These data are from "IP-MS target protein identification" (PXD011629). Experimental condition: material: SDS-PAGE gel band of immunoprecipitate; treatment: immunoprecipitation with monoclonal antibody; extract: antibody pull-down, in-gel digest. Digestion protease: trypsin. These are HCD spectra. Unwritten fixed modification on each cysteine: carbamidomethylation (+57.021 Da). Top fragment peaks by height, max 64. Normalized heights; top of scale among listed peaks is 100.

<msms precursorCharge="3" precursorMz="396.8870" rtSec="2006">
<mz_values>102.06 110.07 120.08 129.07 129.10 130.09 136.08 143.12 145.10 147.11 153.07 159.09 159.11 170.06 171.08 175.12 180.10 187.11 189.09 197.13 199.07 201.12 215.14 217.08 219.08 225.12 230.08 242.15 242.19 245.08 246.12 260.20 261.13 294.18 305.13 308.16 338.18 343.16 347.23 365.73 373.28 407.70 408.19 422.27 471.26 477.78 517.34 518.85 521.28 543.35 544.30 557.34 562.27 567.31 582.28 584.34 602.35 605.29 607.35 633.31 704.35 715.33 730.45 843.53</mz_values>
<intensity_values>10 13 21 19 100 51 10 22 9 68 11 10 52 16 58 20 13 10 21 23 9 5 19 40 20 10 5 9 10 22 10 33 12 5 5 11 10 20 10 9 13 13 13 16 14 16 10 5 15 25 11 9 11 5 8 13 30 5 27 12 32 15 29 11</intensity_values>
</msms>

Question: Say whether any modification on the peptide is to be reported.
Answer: No, none to report.

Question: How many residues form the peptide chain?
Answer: The peptide has 10 residues.

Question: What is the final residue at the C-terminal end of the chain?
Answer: Lysine (K)

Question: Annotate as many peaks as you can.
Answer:
m/z 147.11: y1+ +K
m/z 260.20: y2+ +L
m/z 373.28: y3+ +L
m/z 602.35: y5+ +ND
m/z 730.45: y6+ +K
m/z 365.73: y6++
m/z 843.53: y7+ +L
m/z 422.27: y7++
m/z 544.30: y9++ +DE
m/z 217.08: b2+ +TD
m/z 129.10: y1-H2O+
m/z 130.09: y1-NH3+
m/z 242.19: y2-H2O+
m/z 584.34: y5-H2O+
m/z 477.78: y8-H2O++
m/z 199.07: b2-H2O+
m/z 189.09: a2+
m/z 343.16: internal NDL
m/z 471.26: internal LKND
m/z 102.06: imm E

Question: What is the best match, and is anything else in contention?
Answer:
* TDELKNDLLK: 0.99

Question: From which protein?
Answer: AMSH-like protease (STAMBPL1, Q96FJ0, Homo sapiens), residues 118 to 127.

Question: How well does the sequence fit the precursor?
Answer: From the calculated m/z, 396.8872, an error of -0.5 ppm follows.

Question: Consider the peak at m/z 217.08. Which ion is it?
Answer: That peak, m/z 217.08, is b2+: the first 2 residues (TD), charge 1+.

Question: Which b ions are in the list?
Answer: b2.